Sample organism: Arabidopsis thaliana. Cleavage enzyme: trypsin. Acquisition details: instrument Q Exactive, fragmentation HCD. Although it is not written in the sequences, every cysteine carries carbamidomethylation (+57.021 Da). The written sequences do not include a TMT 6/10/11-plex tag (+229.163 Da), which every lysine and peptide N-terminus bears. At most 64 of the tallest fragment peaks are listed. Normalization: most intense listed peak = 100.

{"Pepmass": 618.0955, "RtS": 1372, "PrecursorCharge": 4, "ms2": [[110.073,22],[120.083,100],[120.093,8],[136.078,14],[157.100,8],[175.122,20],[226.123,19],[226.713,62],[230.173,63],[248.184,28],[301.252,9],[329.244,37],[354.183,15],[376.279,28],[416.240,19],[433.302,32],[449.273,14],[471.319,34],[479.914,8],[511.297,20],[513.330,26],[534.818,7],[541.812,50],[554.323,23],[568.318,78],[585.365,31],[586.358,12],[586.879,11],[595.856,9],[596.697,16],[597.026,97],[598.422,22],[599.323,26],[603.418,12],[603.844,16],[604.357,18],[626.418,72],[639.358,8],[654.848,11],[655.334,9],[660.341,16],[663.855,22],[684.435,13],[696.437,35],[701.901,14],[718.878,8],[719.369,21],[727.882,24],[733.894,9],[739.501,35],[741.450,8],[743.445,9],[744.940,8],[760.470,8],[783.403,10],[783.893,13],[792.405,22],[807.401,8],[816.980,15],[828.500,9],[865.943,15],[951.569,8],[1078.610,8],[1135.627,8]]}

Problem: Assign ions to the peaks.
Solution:
m/z 175.12: y1 +R
m/z 760.47: y5
m/z 449.27: y6^2 +H
m/z 541.81: y8^2 +GQ
m/z 599.32: y9^2 +D
m/z 663.86: y10^2 +E
m/z 727.88: y11^2 +Q
m/z 792.41: y12^2 +E
m/z 865.94: y13^2 +F
m/z 329.24: b1 +V
m/z 513.33: b3 +PS
m/z 626.42: b4 +I
m/z 739.50: b5 +I
m/z 743.45: y5-17
m/z 654.85: y10-18^2
m/z 655.33: y10-17^2
m/z 718.88: y11-18^2
m/z 719.37: y11-17^2
m/z 783.40: y12-18^2
m/z 783.89: y12-17^2
m/z 301.25: a1
m/z 598.42: a4
m/z 586.36: int(GGNK)
m/z 110.07: Imm-H
m/z 120.08: Imm-F
m/z 230.17: intact tag

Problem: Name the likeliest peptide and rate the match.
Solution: VPSIIFEQEDGQHGGNKR, probability 99%

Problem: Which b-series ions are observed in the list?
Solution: b1, b3, b4 and b5.